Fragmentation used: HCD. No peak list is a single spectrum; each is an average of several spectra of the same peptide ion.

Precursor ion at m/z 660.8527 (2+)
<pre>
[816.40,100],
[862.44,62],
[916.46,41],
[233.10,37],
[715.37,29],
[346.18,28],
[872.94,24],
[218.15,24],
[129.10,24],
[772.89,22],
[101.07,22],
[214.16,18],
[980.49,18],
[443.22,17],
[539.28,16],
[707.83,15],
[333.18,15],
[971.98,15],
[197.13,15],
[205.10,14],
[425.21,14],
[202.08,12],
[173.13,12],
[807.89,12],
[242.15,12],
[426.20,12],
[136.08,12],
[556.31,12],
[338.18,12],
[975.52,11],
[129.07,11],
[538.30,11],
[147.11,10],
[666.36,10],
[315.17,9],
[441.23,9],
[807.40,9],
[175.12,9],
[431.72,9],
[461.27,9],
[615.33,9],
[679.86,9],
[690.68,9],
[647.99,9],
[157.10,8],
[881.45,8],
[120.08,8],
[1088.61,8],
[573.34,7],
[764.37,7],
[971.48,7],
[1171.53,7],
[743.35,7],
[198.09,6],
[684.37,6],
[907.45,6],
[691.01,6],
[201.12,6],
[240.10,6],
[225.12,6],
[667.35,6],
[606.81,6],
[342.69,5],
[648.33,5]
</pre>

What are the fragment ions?
| m/z | ion |
|---|---|
| 175.12 | y1 +R |
| 338.18 | y2 +Y |
| 862.44 | y7 |
| 431.72 | y7^2 |
| 975.52 | y8 +L |
| 1088.61 | y9 +L |
| 233.10 | b2 +TM |
| 346.18 | b3 +L |
| 205.10 | a2 |
| 101.07 | imm. Q |
| 136.08 | imm. Y |

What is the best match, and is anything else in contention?
TMLLPAQLDYR
Assignment confidence: 99%
Alternative assignments: none found

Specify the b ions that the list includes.
b2 and b3.